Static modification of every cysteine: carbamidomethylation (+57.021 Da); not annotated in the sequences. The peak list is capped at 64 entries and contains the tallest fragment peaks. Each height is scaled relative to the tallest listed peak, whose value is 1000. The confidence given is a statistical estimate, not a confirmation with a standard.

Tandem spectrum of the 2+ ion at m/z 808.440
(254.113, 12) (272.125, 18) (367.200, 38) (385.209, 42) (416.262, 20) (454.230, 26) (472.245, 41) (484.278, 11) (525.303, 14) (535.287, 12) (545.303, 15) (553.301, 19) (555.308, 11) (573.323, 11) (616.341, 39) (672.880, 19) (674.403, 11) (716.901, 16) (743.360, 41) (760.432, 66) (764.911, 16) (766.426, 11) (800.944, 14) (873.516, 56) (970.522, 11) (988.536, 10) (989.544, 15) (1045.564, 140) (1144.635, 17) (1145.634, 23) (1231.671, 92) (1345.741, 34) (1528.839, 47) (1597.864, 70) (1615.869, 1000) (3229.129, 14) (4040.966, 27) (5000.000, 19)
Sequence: SPSLSVGDISKEIGAR
How sure: 0.99
Modified residues: none | Theoretical neutral mass: 1614.8577 Da | Intensity explained: 87% | Bond coverage: 10 of 15 | Measured neutral mass: 1614.865 Da
Peak annotations: 416.262 [y4], 545.303 [y5], 760.432 [y7], 873.516 [y8], 988.536 [y9], 1045.564 [y10], 1144.635 [y11], 1231.671 [y12], 616.341 [y12^2], 672.880 [y13^2], 1528.839 [y15], 764.911 [y15^2], 272.125 [b3], 385.209 [b4], 472.245 [b5], 743.360 [b8], 970.522 [y9-18], 254.113 [b3-18], 367.200 [b4-18], 454.230 [b5-18], 553.301 [b6-18], 1615.869 [precursor], 484.278 [PSLSV internal], 1145.634 [y11 13C]

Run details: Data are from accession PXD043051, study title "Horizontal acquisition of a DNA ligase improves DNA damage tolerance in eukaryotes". Source species: Adineta vaga. Sample conditions: material: whole animal soluble protein extract. Digestion was done with trypsin. Acquired on timsTOF Pro.